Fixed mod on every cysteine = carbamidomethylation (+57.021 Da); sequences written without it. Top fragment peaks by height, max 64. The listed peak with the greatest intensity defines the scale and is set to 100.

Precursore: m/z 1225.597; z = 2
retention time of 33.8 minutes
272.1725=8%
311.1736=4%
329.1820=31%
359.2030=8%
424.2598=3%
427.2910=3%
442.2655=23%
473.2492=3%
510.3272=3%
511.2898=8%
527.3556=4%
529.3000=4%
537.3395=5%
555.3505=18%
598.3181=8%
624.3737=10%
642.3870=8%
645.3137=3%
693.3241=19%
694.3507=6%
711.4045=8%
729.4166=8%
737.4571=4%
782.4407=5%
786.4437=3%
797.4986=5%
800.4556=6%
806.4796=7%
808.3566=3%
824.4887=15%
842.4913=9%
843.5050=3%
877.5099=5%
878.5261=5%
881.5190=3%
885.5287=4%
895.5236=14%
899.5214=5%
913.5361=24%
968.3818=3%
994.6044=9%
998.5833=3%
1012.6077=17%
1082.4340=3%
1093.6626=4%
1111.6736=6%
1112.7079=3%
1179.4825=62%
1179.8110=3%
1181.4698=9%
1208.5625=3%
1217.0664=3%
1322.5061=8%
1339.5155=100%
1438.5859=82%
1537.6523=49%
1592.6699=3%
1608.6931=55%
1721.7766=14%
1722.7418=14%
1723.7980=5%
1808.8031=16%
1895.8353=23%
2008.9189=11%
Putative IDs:
#1 SQLLLSSLAVVCPNCDGYNSPR: 99%
PTMs: only the fixed ones | Calculated monoisotopic mass: 2449.1730 Da | Explained intensity: 83% | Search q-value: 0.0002 | From protein: FHA domain protein (MXAN_3203, Q1D7G9) | Protein positions: 13-34 | Organism: Myxococcus xanthus | Neutral mass: 2449.179 Da
Marked peaks:
272.17: y2
311.17: b3-H2O
329.18: b3
359.20: y3
424.26: b4-H2O
427.29: LLLS internal
442.27: b4
473.25: y4
527.36: a5
537.34: b5-H2O
555.35: b5
624.37: b6-H2O
642.39: b6
693.32: y6
711.40: b7-H2O
729.42: b7
808.36: y7
824.49: b8-H2O
842.49: b8
895.52: b9-H2O
913.54: b9
968.38: y8
994.60: b10-H2O
1012.61: b10
1082.43: y9
1093.66: b11-H2O
1111.67: b11
1179.48: y10
1217.07: prec-NH3^2
1339.52: y11
1438.59: y12
1537.65: y13
1608.69: y14
1721.78: y15
1808.80: y16
1895.84: y17
2008.92: y18

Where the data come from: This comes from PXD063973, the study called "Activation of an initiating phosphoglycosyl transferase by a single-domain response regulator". The sample is from Myxococcus xanthus DK 1622. Recorded for this sample: strain: DK1622 background; material: cells. Proteins were cut into peptides with trypsin. These are HCD spectra acquired on Orbitrap Exploris 480.